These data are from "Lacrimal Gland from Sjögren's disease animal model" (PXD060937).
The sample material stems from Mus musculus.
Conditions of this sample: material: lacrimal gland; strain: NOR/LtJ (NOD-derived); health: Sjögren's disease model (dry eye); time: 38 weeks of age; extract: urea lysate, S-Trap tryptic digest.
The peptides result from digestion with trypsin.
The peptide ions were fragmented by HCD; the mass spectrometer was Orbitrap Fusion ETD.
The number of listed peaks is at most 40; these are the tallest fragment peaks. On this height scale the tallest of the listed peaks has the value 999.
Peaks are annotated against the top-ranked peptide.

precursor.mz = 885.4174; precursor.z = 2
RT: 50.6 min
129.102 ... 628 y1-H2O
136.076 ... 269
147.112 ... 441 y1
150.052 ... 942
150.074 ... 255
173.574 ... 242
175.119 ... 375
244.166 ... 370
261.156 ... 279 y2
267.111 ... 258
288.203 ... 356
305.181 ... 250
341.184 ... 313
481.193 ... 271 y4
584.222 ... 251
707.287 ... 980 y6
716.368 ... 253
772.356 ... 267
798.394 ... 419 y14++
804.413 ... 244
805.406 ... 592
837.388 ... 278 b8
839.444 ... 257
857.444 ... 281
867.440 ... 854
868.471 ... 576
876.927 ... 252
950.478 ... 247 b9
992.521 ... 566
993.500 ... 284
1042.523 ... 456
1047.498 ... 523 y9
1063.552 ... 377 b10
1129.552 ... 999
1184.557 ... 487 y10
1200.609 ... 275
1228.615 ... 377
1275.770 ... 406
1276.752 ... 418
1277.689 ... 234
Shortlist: {"SSPSNIHNILPEC[Methylthio]ANK": "99%"}
PTMs: methylthio (MMTS) blocking on C13
Elemental formula: C73H120N22O25S2
Error: -1.9 ppm
Intensity explained: 30%
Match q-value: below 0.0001
Measured neutral mass: 1768.820 Da
Order not fixed by the main ion series: P3-I6, P11-E12, C13-A14